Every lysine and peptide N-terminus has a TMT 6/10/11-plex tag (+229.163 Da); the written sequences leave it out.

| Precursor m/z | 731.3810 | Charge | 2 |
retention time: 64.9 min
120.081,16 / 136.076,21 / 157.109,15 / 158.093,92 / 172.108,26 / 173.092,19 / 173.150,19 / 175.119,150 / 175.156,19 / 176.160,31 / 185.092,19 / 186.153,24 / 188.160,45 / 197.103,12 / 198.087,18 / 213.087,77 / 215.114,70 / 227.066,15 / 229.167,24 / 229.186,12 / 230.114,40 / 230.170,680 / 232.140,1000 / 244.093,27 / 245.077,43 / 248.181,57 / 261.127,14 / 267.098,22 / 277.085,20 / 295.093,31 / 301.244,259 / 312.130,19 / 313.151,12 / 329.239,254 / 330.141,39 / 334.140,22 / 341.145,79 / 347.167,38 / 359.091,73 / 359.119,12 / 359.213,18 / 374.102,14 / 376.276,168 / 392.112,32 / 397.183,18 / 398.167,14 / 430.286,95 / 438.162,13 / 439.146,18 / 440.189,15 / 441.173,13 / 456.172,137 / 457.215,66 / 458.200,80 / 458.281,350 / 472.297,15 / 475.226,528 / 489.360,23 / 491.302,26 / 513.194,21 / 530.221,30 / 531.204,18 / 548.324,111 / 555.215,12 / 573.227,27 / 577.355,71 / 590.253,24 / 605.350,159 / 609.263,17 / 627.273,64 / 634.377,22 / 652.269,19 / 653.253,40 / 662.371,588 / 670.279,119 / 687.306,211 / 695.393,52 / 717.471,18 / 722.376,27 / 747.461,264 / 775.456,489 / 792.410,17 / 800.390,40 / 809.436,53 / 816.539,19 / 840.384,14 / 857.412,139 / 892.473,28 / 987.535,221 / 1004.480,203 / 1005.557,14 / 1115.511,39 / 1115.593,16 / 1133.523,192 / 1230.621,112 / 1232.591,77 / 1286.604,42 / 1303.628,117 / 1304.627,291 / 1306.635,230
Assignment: VEFGLPDQDGR (99%)
Modified residues: only the fixed ones
Elemental formula: C61[13C]4H101N16[15N]O21
Monoisotopic mass: 1460.7462 Da
Explained intensity: 76%
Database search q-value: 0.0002
Protein match: 26S proteasome regulatory subunit 7 (Rpt1, Q7KMQ0)
Location: 341-351
Taxon: Drosophila melanogaster
Precursor neutral mass: 1460.747 Da
Order taken from the database: none
Fragment ions: imm. F = 120.081, y1-H2O = 157.109, y1-NH3 = 158.093, y1 = 175.119, int PD-CO = 185.092, int PD = 213.087, y2-NH3 = 215.114, tag ion = 230.170, y2 = 232.140, int DQ = 244.093, a1 = 301.244, b1 = 329.239, y3-NH3 = 330.141, int EFG = 334.140, int PDQ = 341.145, y3 = 347.167, int DQD = 359.119, a2 = 430.286, int PDQD = 456.172, y4-H2O = 457.215, y4-NH3 = 458.200, b2 = 458.281, y4 = 475.226, int PDQDG = 513.194, y5-NH3 = 573.227, a3 = 577.355, y5 = 590.253, b3 = 605.350, a4 = 634.377, b4 = 662.371, y6-NH3 = 670.279, y6 = 687.306, p-H2O++ = 722.376, a5 = 747.461, b5 = 775.456, y7 = 800.390, y8-NH3 = 840.384, y8 = 857.412, b7 = 987.535, y9 = 1004.480, y10-H2O = 1115.511, b8 = 1115.593, y10 = 1133.523, b9 = 1230.621

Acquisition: Source organism: Drosophila melanogaster. Enzyme used for proteolysis: trypsin. Fragmentation by HCD; spectra measured on Orbitrap Fusion.